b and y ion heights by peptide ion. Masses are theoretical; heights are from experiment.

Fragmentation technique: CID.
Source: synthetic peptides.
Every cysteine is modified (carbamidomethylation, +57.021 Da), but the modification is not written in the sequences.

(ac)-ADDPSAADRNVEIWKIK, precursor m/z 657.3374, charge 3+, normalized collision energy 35
(229.082, 2) (b2)
(344.109, 4) (b3)
(408.753, 1) (y6²⁺)
(441.162, 3) (b4)
(471.202, 2) (b9²⁺)
(528.194, 2) (b5)
(574.371, 4) (y4)
(577.757, 6) (b11²⁺)
(593.359, 5) (y9²⁺)
(642.279, 2) (b12²⁺)
(650.872, 1) (y10²⁺)
(686.391, 10) (y11²⁺)
(687.455, 7) (y5)
(721.909, 8) (y12²⁺)
(765.425, 15) (y13²⁺)
(813.952, 100) (y14²⁺)
(816.498, 9) (y6)
(855.908, 1) (b15²⁺)
(871.465, 15) (y15²⁺)
(912.450, 3) (b16²⁺)
(928.979, 31) (y16²⁺)
(941.396, 1) (b9)
(1055.439, 3) (b10)
(1283.550, 1) (b12)

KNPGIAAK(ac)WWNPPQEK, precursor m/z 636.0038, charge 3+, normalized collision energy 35
(243.145, 2) (b2)
(276.155, 2) (y2)
(299.663, 5) (y5²⁺)
(326.692, 1) (b7²⁺)
(340.198, 1) (b3)
(356.685, 5) (y6²⁺)
(397.219, 1) (b4)
(411.745, 13) (b8²⁺)
(449.725, 7) (y7²⁺)
(501.267, 5) (y4)
(504.785, 17) (b9²⁺)
(510.303, 6) (b5)
(542.764, 11) (y8²⁺)
(581.341, 5) (b6)
(598.320, 100) (y5)
(627.817, 13) (y9²⁺)
(652.378, 3) (b7)
(654.846, 55) (b11²⁺)
(663.336, 3) (y10²⁺)
(698.854, 7) (y11²⁺)
(703.372, 5) (b12²⁺)
(712.362, 26) (y6)
(783.907, 1) (y13²⁺)
(815.928, 9) (b14²⁺)
(822.483, 10) (b8)
(832.433, 43) (y14²⁺)
(880.449, 24) (b15²⁺)
(889.455, 2) (y15²⁺)
(898.442, 15) (y7)
(1008.562, 6) (b9)
(1084.521, 6) (y8)
(1194.642, 1) (b10)

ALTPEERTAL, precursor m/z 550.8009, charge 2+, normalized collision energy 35
(185.128, 7) (b2)
(203.139, 1) (y2)
(286.176, 32) (b3)
(408.217, 70) (y7²⁺)
(449.735, 20) (b8²⁺)
(458.740, 100) (y8²⁺)
(460.288, 3) (y4)
(485.254, 56) (b9²⁺)
(512.271, 3) (b5)
(515.282, 2) (y9²⁺)
(589.330, 3) (y5)
(641.314, 2) (b6)
(718.373, 3) (y6)
(797.415, 2) (b7)
(815.426, 92) (y7)
(898.463, 3) (b8)
(916.473, 20) (y8)
(969.500, 6) (b9)

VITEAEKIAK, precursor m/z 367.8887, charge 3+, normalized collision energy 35
(213.160, 9) (b2)
(330.208, 1) (y6²⁺)
(445.253, 100) (y8²⁺)
(459.329, 1) (y4)
(501.795, 21) (y9²⁺)
(659.409, 1) (y6)

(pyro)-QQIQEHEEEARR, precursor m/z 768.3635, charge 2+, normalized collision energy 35
(240.098, 12) (b2)
(331.220, 1) (y2)
(353.182, 17) (b3)
(395.196, 3) (y6²⁺)
(402.257, 33) (y3)
(438.696, 1) (b7²⁺)
(463.726, 100) (y7²⁺)
(481.241, 10) (b4)
(503.217, 3) (b8²⁺)
(528.247, 12) (y8²⁺)
(531.300, 29) (y4)
(592.276, 13) (y9²⁺)
(603.257, 6) (b10²⁺)
(610.283, 19) (b5)
(648.818, 25) (y10²⁺)
(660.342, 36) (y5)
(681.308, 29) (b11²⁺)
(747.342, 53) (b6)
(789.385, 6) (y6)
(876.385, 68) (b7)
(926.444, 20) (y7)
(1005.427, 56) (b8)
(1055.486, 5) (y8)
(1134.470, 58) (b9)
(1183.545, 2) (y9)
(1205.507, 10) (b10)
(1361.608, 73) (b11)

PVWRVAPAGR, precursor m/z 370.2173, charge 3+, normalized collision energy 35
(197.128, 5) (b2)
(200.619, 6) (y4²⁺)
(270.158, 3) (b4²⁺)
(303.178, 3) (y3)
(319.692, 3) (b5²⁺)
(355.211, 14) (b6²⁺)
(400.230, 22) (y4)
(456.762, 100) (y8²⁺)
(471.267, 2) (y5)
(506.296, 35) (y9²⁺)
(709.414, 2) (b6)

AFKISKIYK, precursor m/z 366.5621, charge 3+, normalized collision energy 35
(147.113, 10) (y1)
(212.134, 14) (y3²⁺)
(219.113, 20) (b2)
(230.650, 2) (b4²⁺)
(274.166, 2) (b5²⁺)
(276.181, 12) (y4²⁺)
(310.176, 22) (y2)
(319.697, 10) (y5²⁺)
(338.213, 13) (b6²⁺)
(347.208, 16) (b3)
(376.239, 20) (y6²⁺)
(394.755, 4) (b7²⁺)
(423.260, 41) (y3)
(440.287, 100) (y7²⁺)
(460.292, 8) (b4)
(476.287, 10) (b8²⁺)
(513.821, 79) (y8²⁺)
(547.324, 6) (b5)
(551.355, 3) (y4)
(638.387, 8) (y5)
(675.419, 6) (b6)
(751.471, 14) (y6)
(788.503, 1) (b7)